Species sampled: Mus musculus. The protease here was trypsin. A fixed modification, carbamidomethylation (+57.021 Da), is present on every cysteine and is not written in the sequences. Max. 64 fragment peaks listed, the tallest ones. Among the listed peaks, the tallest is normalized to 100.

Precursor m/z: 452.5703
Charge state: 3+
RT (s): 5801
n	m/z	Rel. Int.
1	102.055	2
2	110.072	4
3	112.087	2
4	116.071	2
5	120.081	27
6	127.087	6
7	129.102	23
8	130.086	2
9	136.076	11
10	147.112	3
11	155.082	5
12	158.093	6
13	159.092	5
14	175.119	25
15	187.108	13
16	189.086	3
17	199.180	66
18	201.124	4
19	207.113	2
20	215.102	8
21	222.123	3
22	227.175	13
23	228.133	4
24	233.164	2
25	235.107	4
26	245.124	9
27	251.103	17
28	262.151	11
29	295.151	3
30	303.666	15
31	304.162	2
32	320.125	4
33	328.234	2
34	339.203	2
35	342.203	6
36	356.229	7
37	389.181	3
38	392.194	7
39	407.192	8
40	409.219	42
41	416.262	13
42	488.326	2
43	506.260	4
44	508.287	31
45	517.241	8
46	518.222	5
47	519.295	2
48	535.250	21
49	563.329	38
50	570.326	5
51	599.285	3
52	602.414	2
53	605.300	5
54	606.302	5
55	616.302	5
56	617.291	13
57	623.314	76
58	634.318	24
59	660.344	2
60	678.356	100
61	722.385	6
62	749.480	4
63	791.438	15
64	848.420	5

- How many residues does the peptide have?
  The peptide has 11 residues.

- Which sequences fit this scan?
  DYKQVVDVFSR (confidence 99%)

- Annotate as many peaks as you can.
  m/z 112.087: imm(R-NH3)
m/z 120.081: imm(F)
m/z 136.076: imm(Y)
m/z 158.093: y1-NH3
m/z 175.119: y1
m/z 187.108: int. VD-CO
m/z 207.113: int. FS-CO
m/z 215.102: int. VD
m/z 228.133: int. QV
m/z 235.107: int. FS
m/z 245.124: y2-NH3
m/z 251.103: a2
m/z 262.151: y2
m/z 356.229: int. KQV
m/z 389.181: b3-H2O
m/z 392.194: y3-NH3
m/z 407.192: b3
m/z 409.219: y3
m/z 508.287: y4
m/z 517.241: b4-H2O
m/z 518.222: b4-NH3
m/z 519.295: int. YKQV
m/z 535.250: b4
m/z 605.300: y5-H2O
m/z 616.302: b5-H2O
m/z 617.291: b5-NH3
m/z 623.314: y5
m/z 634.318: b5
m/z 722.385: y6
m/z 848.420: b7
Probable co-eluting peptide: ILDFGLAR/2 at m/z 452.77, with b2 227.175, b3 342.203, y4 416.262, y5 563.329, y6 678.356, y7 791.438